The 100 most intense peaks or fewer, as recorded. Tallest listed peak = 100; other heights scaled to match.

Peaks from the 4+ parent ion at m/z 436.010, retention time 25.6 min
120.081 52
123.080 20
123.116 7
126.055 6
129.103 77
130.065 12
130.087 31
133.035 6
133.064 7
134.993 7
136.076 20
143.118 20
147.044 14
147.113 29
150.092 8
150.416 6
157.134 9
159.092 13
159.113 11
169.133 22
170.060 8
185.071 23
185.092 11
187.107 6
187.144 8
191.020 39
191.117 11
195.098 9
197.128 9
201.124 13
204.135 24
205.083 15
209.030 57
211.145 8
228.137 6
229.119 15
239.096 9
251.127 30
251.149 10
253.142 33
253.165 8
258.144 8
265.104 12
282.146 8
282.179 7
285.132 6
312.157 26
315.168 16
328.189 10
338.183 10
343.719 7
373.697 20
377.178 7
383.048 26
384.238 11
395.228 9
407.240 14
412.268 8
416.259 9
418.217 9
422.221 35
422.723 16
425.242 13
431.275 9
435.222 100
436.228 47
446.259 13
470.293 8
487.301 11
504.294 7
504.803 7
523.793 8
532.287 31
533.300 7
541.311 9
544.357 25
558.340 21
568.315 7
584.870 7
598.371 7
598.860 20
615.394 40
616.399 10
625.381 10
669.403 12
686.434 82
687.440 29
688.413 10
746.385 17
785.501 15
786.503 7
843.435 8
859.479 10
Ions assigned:
mz,ion
147.113,y1
431.275,y3
544.357,y4
615.394,y5
686.434,y6
343.719,y6++
785.501,y7
487.301,y13+++
282.146,b3
395.228,b4
532.287,b5
843.435,b8
422.221,b8++
129.103,y1-H2O
130.087,y1-NH3
258.144,y2-NH3
598.371,y5-NH3
669.403,y6-NH3
504.294,a5
312.157,int(PVD)
328.189,int(VDL)
338.183,int(SIH)
412.268,int(AALR)
425.242,int(PVDL)
422.723,b8++ isotope
616.399,y5 isotope
687.440,y6 isotope
786.503,y7 isotope
Best candidate: PPSIHPVDLVAALRQK
ID confidence: 99%
Lower-ranked matches: none in contention
Modified residues: none | Matched intensity: 36% | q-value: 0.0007 | Protein match: Putative Helicase (C-terminal) (NITMOv2_2415, A0A0K2GCZ6) | Protein positions: 2-17 | Species: Nitrospira moscoviensis | Precursor neutral mass: 1740.011 Da | Residues whose order the peaks leave open: P1-S3, P6-D8, R14-Q15

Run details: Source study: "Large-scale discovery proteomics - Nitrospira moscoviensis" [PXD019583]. The sample comes from Nitrospira moscoviensis. Recorded for this sample: strain: M-1; genome: NZ_CP011801.1; material: cells; medium: NOB mineral salts medium with nitrite; setting: membrane bioreactor, steady state; extract: membrane protein fraction (DDM solubilised). enzyme=trypsin. Mass spectrometer: Q Exactive.